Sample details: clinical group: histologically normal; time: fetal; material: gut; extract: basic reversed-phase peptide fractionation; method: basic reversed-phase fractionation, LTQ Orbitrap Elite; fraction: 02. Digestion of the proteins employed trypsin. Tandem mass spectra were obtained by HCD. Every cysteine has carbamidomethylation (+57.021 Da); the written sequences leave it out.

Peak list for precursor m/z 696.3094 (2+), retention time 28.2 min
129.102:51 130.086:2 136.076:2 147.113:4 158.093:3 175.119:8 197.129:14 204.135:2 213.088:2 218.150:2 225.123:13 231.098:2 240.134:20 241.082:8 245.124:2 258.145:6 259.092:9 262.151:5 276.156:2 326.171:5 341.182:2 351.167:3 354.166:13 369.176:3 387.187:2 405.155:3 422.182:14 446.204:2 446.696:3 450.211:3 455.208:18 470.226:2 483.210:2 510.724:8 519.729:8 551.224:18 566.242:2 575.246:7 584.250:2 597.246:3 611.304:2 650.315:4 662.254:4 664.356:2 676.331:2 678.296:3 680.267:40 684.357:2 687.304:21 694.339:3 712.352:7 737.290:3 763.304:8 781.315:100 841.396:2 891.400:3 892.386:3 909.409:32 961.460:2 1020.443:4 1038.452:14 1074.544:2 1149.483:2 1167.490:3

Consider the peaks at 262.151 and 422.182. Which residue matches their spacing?
The step is 160.031; cysteine (C) with carbamidomethylation has residue mass 160.031 and matches it.

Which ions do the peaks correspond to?
m/z 175.12: y1 +R
m/z 262.15: y2 +S
m/z 422.18: y3 +C
m/z 551.22: y4 +E
m/z 680.27: y5 +E
m/z 781.32: y6 +T
m/z 909.41: y7 +K
m/z 455.21: y7++
m/z 1038.45: y8 +E
m/z 519.73: y8++
m/z 1167.49: y9 +E
m/z 584.25: y9++
m/z 225.12: b2 +[-17.0265]-QL
m/z 354.17: b3 +E
m/z 483.21: b4 +E
m/z 611.30: b5 +K
m/z 712.35: b6 +T
m/z 841.40: b7 +E
m/z 158.09: y1-NH3
m/z 245.12: y2-NH3
m/z 405.16: y3-NH3
m/z 662.25: y5-H2O
m/z 763.30: y6-H2O
m/z 891.40: y7-H2O
m/z 892.39: y7-NH3
m/z 446.20: y7-H2O++
m/z 446.70: y7-NH3++
m/z 1020.44: y8-H2O
m/z 510.72: y8-H2O++
m/z 1149.48: y9-H2O
m/z 575.25: y9-H2O++
m/z 694.34: b6-H2O
m/z 197.13: a2
m/z 326.17: a3
m/z 684.36: a6
m/z 687.30: prec-H2O++
m/z 213.09: int. TE-H2O
m/z 231.10: int. TE
m/z 240.13: int. EK-H2O
m/z 241.08: int. EE-H2O
m/z 258.15: int. EK
m/z 259.09: int. EE
m/z 369.18: int. EEK-H2O
m/z 387.19: int. EEK

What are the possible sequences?
1) [-17.0265]-QLEEKTEECSR, 99%